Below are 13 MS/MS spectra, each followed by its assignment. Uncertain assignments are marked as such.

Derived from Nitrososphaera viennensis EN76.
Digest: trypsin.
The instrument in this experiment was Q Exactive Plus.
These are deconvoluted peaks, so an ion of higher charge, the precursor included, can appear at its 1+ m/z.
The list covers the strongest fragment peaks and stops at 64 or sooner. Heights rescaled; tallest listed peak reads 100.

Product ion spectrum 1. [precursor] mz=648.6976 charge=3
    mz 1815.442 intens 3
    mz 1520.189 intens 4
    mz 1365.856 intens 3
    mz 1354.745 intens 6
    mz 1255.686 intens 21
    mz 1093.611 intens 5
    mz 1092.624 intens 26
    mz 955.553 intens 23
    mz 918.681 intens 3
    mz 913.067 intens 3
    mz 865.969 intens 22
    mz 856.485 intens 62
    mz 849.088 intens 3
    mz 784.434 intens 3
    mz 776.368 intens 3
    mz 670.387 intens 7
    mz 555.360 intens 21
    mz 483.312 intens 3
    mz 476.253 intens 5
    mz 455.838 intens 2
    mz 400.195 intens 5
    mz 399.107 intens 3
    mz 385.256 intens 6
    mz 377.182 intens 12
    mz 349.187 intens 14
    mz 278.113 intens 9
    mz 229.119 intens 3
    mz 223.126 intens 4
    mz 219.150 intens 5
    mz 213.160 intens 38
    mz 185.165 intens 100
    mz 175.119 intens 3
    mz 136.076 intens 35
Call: IVYGGVVYHVSVDVAPLR with an M+1 precursor (0.99)
Elemental formula: C91H143N23O24; Calculated monoisotopic mass: 1942.0676 Da
Fragment matches:
136.08 → Y immonium
175.12 → y1
185.17 → a2
213.16 → b2
278.11 → internal-YGG
377.18 → internal-VYGG
385.26 → y3
400.20 → internal-VYH
555.36 → y5
670.39 → y6
784.43 → y15²⁺
856.49 → y8
865.97 → y16²⁺
955.55 → y9
1092.62 → y10
1255.69 → y11
1354.75 → y12

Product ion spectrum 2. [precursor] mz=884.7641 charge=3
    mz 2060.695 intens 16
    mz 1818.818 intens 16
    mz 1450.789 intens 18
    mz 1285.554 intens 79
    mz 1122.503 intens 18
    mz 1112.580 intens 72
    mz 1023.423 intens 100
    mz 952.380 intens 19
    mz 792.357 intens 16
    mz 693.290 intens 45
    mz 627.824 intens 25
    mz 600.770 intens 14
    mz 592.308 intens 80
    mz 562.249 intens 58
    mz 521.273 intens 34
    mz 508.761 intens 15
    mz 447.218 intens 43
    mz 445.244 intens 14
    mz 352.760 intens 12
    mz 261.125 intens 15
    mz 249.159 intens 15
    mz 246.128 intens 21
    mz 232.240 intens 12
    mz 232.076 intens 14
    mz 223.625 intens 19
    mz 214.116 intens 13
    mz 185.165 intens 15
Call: ISAGKDPMGLAAAALYVAC(cam)VMN(deam)GENK (0.90)
Elemental formula: C113H186N30O37S3; Calculated monoisotopic mass: 2651.2757 Da; Mass error: -2.0 ppm
Fragment matches:
232.08 → internal-AC(cam)
447.22 → y4
521.27 → b11²⁺
562.25 → y5
592.31 → b13²⁺
627.82 → b14²⁺
693.29 → y6
792.36 → y7
952.38 → y8
1023.42 → y9
1112.58 → b12
1122.50 → y10
1285.55 → y11

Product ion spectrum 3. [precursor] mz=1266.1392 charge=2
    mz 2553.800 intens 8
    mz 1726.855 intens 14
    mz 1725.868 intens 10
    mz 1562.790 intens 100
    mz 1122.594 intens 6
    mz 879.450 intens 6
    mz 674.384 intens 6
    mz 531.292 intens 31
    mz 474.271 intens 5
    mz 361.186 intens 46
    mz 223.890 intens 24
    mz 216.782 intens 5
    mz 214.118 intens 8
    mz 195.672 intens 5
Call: (carb)-GLFLGFQYPTEISGVGYSHFLR (0.40)
Fragment matches:
214.12 → b2
361.19 → b3
474.27 → b4
531.29 → b5
879.45 → y7
1562.79 → y14
1725.87 → y15

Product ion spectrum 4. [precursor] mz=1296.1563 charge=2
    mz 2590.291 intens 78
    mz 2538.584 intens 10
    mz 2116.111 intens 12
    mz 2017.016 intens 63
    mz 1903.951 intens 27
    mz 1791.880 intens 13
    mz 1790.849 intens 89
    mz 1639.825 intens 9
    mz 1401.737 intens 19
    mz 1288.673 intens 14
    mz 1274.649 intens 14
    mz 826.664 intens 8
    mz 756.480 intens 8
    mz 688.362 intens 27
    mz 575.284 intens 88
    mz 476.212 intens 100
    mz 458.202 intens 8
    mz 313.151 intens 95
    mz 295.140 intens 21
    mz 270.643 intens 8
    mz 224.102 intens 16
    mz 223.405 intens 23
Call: (carb)-PTAYVLINC(cam)DLGSEDEIIRELK (0.40)
Fragment matches:
224.10 → b2-H2O
295.14 → b3-H2O
313.15 → b3
458.20 → b4-H2O
476.21 → b4
575.28 → b5
688.36 → b6
1288.67 → y11
1401.74 → y12
1790.85 → y15
1903.95 → y16
2017.02 → y17
2116.11 → y18

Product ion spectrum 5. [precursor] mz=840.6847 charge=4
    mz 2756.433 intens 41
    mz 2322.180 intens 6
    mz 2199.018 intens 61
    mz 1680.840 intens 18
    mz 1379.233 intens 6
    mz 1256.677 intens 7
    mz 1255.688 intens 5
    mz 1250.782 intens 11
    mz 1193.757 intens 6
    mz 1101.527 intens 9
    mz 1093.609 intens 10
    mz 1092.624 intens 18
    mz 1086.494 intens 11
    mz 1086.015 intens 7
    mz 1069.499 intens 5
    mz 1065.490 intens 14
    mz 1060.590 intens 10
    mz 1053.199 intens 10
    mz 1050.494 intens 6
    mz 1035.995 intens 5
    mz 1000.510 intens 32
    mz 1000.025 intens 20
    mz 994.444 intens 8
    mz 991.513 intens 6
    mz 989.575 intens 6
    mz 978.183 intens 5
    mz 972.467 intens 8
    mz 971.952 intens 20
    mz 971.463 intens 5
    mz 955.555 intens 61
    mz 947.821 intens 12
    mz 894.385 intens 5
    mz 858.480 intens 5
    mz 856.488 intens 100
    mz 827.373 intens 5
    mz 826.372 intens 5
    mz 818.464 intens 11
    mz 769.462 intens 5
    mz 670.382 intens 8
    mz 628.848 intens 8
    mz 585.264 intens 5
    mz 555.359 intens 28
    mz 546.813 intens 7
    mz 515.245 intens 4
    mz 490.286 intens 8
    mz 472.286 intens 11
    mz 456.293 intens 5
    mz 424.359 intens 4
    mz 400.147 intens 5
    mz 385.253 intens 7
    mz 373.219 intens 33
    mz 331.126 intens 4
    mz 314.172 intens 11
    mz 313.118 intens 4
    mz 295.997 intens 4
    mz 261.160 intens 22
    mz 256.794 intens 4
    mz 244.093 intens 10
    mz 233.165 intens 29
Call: AIENSSPNEDTTRIVYGGVVYHVSVDVAPLR with an M+2 precursor (0.90)
Elemental formula: C147H233N41O49; Calculated monoisotopic mass: 3356.7001 Da
Fragment matches:
314.17 → b3
331.13 → internal-ENS
385.25 → y3
456.29 → y4
472.29 → internal-TTRI
515.25 → b5
546.81 → y10²⁺
555.36 → y5
670.38 → y6
769.46 → y7
856.49 → y8
955.56 → y9
1092.62 → y10
1255.69 → y11
2756.43 → y25

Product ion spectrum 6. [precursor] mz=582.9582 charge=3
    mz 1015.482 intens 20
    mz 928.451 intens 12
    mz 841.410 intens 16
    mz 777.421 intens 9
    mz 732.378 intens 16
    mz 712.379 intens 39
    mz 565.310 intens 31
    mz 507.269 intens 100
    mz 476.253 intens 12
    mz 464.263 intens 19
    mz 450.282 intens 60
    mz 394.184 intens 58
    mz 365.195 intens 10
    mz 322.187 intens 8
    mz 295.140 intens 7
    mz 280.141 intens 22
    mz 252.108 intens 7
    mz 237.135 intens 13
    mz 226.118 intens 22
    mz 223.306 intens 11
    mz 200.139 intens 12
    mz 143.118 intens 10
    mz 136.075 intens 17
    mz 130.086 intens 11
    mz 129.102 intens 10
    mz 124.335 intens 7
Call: (carb)-VHNIPQSSEFDFRK (0.90)
Elemental formula: C77H115N23O24; Calculated monoisotopic mass: 1745.8485 Da; Mass error: +2.4 ppm
Fragment matches:
129.10 → y1-H2O
130.09 → y1-NH3
226.12 → internal-PQ
252.11 → internal-HN
280.14 → b2
365.20 → internal-HNI
394.18 → b3
450.28 → y3
507.27 → b4
565.31 → y4
712.38 → y5
732.38 → b6
928.45 → y7
1015.48 → y8

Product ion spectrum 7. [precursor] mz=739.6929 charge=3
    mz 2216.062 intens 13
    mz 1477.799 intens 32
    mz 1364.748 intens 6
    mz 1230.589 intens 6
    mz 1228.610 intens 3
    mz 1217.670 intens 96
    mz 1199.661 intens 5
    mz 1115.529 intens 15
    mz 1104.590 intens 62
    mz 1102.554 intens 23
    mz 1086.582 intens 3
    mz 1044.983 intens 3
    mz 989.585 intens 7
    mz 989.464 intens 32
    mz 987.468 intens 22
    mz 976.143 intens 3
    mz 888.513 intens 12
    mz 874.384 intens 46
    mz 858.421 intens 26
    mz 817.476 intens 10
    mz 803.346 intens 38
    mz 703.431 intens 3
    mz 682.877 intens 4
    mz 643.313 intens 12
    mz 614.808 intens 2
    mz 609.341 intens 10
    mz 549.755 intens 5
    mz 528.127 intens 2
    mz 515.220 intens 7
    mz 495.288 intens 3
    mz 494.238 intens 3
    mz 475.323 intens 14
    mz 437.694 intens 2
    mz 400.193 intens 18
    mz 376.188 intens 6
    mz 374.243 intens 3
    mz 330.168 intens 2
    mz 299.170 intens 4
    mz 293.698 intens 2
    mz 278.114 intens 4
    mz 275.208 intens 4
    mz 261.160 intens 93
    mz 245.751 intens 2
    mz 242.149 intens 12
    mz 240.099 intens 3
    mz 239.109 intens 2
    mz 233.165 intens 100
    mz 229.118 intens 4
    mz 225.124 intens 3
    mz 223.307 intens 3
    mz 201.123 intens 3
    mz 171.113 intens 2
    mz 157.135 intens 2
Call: KGLSEDDLMIQLAC(cam)KDAN(-nh3)GR (0.70)
Fragment matches:
330.17 → internal-LSE
400.19 → y4
437.69 → y8²⁺
494.24 → y9²⁺
515.22 → y5
549.76 → y10-NH3²⁺
614.81 → y11²⁺
643.31 → y6
803.35 → y7
858.42 → b8
874.38 → y8
987.47 → y9
989.46 → b9
1044.98 → y19²⁺
1102.55 → b10
1115.53 → y10
1228.61 → y11
1230.59 → b11

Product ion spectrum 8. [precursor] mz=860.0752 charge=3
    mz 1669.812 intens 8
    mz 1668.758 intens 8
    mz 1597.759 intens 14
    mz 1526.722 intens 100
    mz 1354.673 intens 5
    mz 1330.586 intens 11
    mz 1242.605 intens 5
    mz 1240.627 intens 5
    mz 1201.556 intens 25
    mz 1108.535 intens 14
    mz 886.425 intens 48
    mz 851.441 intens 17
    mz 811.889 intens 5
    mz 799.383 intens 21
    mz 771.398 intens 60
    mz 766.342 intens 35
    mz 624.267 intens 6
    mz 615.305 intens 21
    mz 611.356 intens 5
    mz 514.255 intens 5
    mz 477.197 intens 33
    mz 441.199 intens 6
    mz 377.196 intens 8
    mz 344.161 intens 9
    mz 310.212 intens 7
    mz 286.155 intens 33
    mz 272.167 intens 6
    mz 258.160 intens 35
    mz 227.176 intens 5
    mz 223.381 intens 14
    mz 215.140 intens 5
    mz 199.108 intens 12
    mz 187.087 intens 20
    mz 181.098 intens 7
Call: VWPTYDFAAPVEDSLDGVTHAMR with an M+1 precursor (0.90)
Elemental formula: C116H169N29O36S; Calculated monoisotopic mass: 2576.2006 Da
Fragment matches:
181.10 → internal-PT-H2O
199.11 → internal-PT
258.16 → a2
286.16 → b2
377.20 → y3
441.20 → internal-PVED
477.20 → internal-PTYD
514.26 → y4
615.31 → y5
624.27 → internal-PTYDF
771.40 → y7
799.38 → y15²⁺
886.43 → y8
1201.56 → y11
1526.72 → y14
1597.76 → y15

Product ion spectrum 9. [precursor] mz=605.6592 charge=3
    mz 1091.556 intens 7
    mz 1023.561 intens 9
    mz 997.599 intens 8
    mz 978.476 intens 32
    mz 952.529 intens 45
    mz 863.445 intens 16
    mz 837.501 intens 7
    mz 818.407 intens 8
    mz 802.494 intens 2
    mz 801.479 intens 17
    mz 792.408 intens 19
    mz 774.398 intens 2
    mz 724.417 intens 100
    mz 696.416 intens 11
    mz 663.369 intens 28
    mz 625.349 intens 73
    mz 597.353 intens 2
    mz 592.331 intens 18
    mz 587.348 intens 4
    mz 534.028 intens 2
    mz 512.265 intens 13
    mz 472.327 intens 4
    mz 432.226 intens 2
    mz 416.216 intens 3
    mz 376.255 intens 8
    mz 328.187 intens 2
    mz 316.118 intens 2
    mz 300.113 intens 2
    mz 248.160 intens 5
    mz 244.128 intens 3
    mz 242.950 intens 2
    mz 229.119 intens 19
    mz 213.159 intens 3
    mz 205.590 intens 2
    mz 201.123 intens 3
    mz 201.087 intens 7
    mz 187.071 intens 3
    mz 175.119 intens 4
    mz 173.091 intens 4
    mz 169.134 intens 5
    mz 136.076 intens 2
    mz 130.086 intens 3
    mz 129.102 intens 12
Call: C(pyrocam)RVLLVLDAEATDKTK (0.75)
Fragment matches:
129.10 → y1-H2O
130.09 → y1-NH3
173.09 → internal-AT
187.07 → internal-DA
201.09 → internal-AE
201.12 → internal-LD-CO
213.16 → internal-VL
229.12 → internal-LD
244.13 → internal-DK
248.16 → y2
300.11 → b2
328.19 → internal-VLD
376.26 → y3
416.22 → internal-ATDK
432.23 → y8²⁺
512.27 → b4
592.33 → y5
597.35 → a5
625.35 → b5
663.37 → y6
724.42 → b6
774.40 → y7-H2O
792.41 → y7
837.50 → b7
863.45 → y8
952.53 → b8
978.48 → y9
1023.56 → b9
1091.56 → y10

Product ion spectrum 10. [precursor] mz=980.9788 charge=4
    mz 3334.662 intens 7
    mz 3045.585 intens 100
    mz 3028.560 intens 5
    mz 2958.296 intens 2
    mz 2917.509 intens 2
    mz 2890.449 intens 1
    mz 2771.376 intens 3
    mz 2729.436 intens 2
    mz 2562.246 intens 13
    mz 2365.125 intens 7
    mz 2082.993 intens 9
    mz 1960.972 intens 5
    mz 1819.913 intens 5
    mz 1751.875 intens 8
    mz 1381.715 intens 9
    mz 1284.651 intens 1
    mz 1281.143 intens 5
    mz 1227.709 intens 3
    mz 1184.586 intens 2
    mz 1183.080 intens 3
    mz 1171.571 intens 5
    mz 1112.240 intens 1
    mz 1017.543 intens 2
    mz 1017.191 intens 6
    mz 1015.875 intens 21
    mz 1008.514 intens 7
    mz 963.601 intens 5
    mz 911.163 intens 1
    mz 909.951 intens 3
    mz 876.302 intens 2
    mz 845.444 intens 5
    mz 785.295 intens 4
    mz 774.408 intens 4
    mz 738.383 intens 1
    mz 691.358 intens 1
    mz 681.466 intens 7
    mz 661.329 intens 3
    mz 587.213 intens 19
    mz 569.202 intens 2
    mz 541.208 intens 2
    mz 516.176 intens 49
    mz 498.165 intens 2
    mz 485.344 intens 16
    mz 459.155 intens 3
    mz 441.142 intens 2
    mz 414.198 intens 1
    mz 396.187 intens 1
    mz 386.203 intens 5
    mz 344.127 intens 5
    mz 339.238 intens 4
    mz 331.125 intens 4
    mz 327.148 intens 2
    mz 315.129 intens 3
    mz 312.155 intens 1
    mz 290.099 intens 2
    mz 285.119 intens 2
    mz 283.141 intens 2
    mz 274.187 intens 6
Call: AGEGVGC(cam)GNEIEDAIKN(deam)GAVKVPSWPLYYALNTGDVR (0.65); or AGEGVGC(cam)GN(deam)EIEDAIKNGAVKVPSWPLYYALNTGDVR (0.20)
Fragment matches for the first candidate:
274.19 → y2
315.13 → b4
386.20 → a5
396.19 → b5-H2O
414.20 → b5
661.33 → y6
691.36 → y12²⁺
774.41 → y7
785.30 → b9-NH3
845.44 → y8
1008.51 → y9
1171.57 → y10
1284.65 → y11
1381.72 → y12
1751.88 → y15

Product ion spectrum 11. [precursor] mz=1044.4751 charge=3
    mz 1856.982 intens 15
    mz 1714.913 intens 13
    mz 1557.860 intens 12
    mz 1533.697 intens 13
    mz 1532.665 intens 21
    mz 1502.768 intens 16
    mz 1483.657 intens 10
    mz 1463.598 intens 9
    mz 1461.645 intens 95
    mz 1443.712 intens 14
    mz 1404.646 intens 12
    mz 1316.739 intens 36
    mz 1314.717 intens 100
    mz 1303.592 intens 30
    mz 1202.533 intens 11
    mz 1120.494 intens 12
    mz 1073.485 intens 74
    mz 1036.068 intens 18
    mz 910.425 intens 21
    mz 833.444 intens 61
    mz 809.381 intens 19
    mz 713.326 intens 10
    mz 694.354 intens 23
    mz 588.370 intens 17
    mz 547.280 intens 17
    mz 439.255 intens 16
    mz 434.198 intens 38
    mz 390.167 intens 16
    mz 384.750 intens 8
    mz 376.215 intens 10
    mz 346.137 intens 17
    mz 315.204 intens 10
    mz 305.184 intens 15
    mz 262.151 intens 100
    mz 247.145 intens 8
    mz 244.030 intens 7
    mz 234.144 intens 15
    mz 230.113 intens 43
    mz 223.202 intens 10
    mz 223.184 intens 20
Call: TGAIGM(ox)EAPYEFESVAGTTEYTDFLGDSR with an M+1 precursor (0.85)
Elemental formula: C136H200N32O51S; Calculated monoisotopic mass: 3129.3761 Da
Fragment matches:
230.11 → b3
262.15 → y2
390.17 → internal-PYE
434.20 → y4
547.28 → y5
694.35 → y6
809.38 → y7
910.43 → y8
1073.49 → y9
1202.53 → y10
1303.59 → y11
1404.65 → y12
1461.65 → y13
1532.67 → y14

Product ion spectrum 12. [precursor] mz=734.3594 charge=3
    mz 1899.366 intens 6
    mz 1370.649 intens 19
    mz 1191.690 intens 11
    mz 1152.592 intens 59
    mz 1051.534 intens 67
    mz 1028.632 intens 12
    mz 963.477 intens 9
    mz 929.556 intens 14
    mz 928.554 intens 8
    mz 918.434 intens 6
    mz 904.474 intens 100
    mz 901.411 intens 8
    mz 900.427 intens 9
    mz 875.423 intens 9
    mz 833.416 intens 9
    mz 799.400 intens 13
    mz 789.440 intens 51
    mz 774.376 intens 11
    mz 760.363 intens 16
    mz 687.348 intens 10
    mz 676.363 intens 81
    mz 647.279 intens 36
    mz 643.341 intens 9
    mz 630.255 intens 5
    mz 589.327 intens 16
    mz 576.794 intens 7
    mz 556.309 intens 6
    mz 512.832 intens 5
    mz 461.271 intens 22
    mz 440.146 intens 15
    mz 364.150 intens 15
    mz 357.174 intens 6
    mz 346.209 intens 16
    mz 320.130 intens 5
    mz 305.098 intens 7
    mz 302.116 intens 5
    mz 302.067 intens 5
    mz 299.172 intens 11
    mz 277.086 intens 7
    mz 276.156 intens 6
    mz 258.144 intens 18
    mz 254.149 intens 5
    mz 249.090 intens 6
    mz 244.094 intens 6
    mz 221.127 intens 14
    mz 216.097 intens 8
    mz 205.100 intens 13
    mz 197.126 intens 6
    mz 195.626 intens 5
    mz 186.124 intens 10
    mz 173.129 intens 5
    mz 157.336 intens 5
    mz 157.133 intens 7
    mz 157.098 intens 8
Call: (carb)-TMKENLASMTFDLSQGKEK (0.90)
Elemental formula: C92H153N25O33S2; Calculated monoisotopic mass: 2200.0504 Da; Mass error: +2.7 ppm
Fragment matches:
186.12 → internal-GK
216.10 → internal-SQ
244.09 → internal-EN
258.14 → y2-H2O
276.16 → y2
299.17 → internal-NLA
357.17 → internal-ENL
364.15 → internal-TFD
461.27 → y4
576.79 → y10²⁺
589.33 → y5
630.26 → b5-NH3
647.28 → b5
676.36 → y6
760.36 → b6
789.44 → y7
900.43 → b8-H2O
901.41 → b8-NH3
904.47 → y8
918.43 → b8
963.48 → b17²⁺
1051.53 → y9
1152.59 → y10
1370.65 → y12

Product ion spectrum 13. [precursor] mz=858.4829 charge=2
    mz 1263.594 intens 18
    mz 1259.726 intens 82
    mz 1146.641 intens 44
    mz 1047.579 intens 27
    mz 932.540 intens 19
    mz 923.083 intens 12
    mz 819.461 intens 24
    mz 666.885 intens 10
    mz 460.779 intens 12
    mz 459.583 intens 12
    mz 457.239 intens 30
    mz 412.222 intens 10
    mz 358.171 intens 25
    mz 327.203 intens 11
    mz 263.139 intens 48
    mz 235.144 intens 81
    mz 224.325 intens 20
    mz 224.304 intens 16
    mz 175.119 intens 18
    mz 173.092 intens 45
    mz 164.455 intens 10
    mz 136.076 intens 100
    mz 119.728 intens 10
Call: TAANVLVDLPFSEIVK (0.90)
Elemental formula: C79H130N18O24; Calculated monoisotopic mass: 1714.9505 Da; Mass error: +0.4 ppm
Fragment matches:
173.09 → b2
327.20 → internal-NVL
358.17 → b4
457.24 → b5
819.46 → y7
932.54 → y8
1047.58 → y9
1146.64 → y10
1259.73 → y11